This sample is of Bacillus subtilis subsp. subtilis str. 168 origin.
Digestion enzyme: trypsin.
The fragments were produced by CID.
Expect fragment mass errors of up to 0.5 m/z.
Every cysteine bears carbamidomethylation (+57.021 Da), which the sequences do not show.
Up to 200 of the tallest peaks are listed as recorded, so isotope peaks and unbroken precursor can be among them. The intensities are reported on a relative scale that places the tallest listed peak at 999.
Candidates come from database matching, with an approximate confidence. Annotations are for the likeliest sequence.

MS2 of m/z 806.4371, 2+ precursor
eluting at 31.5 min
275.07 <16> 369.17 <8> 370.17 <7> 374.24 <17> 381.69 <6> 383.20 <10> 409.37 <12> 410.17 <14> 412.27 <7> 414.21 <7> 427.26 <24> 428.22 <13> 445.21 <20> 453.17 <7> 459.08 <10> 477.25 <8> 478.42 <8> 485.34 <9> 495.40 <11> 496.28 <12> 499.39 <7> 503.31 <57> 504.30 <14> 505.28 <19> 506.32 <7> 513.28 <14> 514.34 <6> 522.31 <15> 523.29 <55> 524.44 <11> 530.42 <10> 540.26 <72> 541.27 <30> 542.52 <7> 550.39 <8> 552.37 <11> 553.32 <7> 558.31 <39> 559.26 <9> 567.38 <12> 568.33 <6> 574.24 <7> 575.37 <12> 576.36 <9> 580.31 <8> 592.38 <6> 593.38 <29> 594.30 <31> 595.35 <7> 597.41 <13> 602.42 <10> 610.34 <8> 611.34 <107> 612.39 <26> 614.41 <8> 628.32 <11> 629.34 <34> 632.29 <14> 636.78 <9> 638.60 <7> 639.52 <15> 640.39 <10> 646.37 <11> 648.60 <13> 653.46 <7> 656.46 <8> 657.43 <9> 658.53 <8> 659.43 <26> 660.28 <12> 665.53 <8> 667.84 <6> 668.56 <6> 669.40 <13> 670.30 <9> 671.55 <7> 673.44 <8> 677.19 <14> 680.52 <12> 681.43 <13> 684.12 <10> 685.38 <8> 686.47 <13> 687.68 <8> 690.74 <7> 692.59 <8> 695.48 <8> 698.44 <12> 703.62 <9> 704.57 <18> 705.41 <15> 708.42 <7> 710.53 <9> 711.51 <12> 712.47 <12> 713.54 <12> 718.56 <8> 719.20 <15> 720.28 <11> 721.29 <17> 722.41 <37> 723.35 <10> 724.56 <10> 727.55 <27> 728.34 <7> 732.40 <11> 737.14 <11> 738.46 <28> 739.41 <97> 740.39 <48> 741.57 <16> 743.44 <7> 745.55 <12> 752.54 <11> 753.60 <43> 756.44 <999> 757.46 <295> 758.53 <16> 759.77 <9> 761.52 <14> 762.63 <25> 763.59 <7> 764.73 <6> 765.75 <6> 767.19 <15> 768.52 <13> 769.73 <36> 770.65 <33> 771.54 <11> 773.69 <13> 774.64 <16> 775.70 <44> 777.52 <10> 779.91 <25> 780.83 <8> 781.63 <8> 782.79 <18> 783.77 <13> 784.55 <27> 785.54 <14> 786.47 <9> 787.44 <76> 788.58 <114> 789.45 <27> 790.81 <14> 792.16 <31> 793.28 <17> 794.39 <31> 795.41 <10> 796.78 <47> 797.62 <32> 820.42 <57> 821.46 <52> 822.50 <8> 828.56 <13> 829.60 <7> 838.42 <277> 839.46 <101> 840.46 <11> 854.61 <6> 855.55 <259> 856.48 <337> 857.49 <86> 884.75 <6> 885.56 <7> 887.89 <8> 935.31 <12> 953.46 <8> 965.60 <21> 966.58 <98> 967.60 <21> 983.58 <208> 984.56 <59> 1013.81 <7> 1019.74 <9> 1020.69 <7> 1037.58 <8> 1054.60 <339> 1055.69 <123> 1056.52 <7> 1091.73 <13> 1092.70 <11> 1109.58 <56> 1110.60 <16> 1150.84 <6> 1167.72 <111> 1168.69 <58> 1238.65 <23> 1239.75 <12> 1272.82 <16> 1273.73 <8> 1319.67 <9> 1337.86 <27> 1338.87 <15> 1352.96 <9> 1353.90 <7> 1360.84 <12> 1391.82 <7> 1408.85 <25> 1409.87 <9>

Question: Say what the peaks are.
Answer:
b5-H2O: 427.26
b5: 445.21
y5: 503.31
y5+i: 504.30
b6-H2O: 540.26
b6: 558.31
b6+i: 559.26
b7-H2O: 611.34
b7: 629.34
y7: 659.43
y7+i: 660.28
y15²⁺: 727.55
y8-H2O: 738.46
b8-H2O or y8-NH3: 739.41
y8: 756.44
b9-H2O: 838.42
y9: 855.55
b9: 856.48
b9+i: 857.49
y10-H2O: 965.60
y10-NH3: 966.58
y10-NH3+i: 967.60
y10: 983.58
y10+i: 984.56
y11: 1054.60
y11+i: 1055.69
b12: 1109.58
b12+i: 1110.60
y12: 1167.72
y12+i: 1168.69
b13: 1238.65
b13+i: 1239.75
b14: 1337.86
b14+i: 1338.87
b15: 1408.85
b15+i: 1409.87

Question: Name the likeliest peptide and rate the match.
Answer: TGTGQLAQVPGVEVAGK
Match confidence: very strong, 99%

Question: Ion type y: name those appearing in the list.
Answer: y5, y7, y8, y9, y10, y11, y12 and y15.

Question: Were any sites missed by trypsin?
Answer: Zero missed sites.